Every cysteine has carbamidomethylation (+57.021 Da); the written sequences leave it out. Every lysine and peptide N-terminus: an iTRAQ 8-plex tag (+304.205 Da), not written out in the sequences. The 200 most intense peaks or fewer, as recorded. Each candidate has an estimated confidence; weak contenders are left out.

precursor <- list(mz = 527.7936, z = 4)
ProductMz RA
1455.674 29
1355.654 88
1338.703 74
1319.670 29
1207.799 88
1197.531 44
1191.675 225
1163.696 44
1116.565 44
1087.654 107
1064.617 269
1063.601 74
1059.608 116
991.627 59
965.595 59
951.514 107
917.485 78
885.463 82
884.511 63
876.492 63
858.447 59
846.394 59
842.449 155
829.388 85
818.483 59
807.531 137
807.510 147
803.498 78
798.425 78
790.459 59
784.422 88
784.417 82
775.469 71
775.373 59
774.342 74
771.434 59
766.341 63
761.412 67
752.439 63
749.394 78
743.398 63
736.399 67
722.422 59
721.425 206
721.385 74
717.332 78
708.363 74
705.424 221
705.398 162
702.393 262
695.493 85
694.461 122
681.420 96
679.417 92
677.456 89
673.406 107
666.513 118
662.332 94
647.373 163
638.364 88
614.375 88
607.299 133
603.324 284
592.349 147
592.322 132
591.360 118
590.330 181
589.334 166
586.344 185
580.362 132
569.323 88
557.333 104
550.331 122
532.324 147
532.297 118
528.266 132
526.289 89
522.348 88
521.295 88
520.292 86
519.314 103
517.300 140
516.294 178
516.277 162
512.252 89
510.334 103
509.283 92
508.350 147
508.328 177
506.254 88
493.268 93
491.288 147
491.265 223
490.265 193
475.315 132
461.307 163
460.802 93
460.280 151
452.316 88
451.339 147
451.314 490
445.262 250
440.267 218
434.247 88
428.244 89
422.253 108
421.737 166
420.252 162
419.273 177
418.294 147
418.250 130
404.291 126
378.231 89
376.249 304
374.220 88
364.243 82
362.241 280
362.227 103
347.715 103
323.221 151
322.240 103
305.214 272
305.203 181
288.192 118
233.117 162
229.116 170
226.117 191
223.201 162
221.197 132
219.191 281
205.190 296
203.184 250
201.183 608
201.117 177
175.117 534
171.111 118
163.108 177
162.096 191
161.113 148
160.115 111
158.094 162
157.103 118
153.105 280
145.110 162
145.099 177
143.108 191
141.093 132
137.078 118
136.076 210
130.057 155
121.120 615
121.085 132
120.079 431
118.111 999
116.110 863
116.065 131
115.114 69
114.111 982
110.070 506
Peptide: RNFILDQTNVSAAAQR
Posterior probability: 0.90
Elemental formula: C83[13C]7H150N29[15N]O28 | Calculated mass: 2107.1441 Da | Matched intensity: 27% | Bonds covered: 10 of 15 | Protein: Uncharacterized protein (HNRNPU, A0ABI7WM29) | Residues: 575-590 | Taxon: Felis catus | Order not shown by the fragments: N2-I4, L5-D6, T8-N9, A14-Q15
Marked peaks: tag reporter at 114.111; tag reporter at 115.114; tag reporter at 116.110; tag reporter at 118.111; tag reporter at 121.120; y1-NH3 at 158.094; y1 at 175.117; cleaved tag at 305.214; y3 at 374.220; b4^2 at 418.250; y4 at 445.262; b1 at 461.307; y5 at 516.294; b6^2 at 532.324; y6 at 603.324; b8-NH3^2 at 638.364; y7 at 702.393; b3-NH3 at 705.398; y8-H2O at 798.425; b4-NH3 at 818.483; y9 at 917.485; a7 at 1163.696; b7 at 1191.675

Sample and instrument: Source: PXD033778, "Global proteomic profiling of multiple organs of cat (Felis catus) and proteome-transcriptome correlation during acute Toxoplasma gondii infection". This one is from Felis catus. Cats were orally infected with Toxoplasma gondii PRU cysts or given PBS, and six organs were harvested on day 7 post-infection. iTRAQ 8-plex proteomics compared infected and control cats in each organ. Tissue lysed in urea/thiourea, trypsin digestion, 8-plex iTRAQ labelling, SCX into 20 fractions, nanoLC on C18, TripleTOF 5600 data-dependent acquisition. The sample: time: 7 days post-infection. Peptides were produced with trypsin as the protease. Analysis was carried out on TripleTOF 5600.